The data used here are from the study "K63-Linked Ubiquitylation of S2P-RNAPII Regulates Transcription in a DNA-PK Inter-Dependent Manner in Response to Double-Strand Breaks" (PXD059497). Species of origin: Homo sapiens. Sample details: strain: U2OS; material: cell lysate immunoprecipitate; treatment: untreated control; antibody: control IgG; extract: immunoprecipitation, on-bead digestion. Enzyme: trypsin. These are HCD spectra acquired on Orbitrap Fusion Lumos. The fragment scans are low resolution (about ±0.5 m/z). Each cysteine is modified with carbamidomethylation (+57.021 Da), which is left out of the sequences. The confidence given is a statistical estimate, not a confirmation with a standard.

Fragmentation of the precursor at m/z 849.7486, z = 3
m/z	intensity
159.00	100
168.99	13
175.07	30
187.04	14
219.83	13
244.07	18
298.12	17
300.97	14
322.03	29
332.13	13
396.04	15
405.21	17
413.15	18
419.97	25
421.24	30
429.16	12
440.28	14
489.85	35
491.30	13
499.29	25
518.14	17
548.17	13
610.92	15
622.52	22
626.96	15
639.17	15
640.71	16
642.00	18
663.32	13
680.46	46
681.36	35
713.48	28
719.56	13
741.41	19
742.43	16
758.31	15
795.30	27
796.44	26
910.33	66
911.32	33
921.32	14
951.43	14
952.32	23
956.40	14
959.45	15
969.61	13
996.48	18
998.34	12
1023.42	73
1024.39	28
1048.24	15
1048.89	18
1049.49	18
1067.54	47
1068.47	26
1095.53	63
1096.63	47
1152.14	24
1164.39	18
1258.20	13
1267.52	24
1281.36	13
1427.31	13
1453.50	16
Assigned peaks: 175.07 y1 | 421.24 y3 | 680.46 y5 | 795.30 y6 | 910.33 y7 | 1023.42 y8 | 741.41 b6 | 996.48 b9 | 1095.53 b10 | 548.17 b10++ | 322.03 y2 or b5++ | 159.00 imm. W | 911.32 y7 M+1 | 1024.39 y8 M+1 | 1096.63 b10 M+1
Sequence: LNEERVPGTVWNEIDDMQVFR
How sure: 0.99
Elemental formula: C111H171N31O36S | Bonds covered: 9 of 20 | Protein match: Disheveled-associated activator of morphogenesis 2 (DAAM2, Q86T65) | Residues: 613-633 | Stretches of unproven order: L1-V6, P7-T9, W11-E13, M17-Q18, V19-F20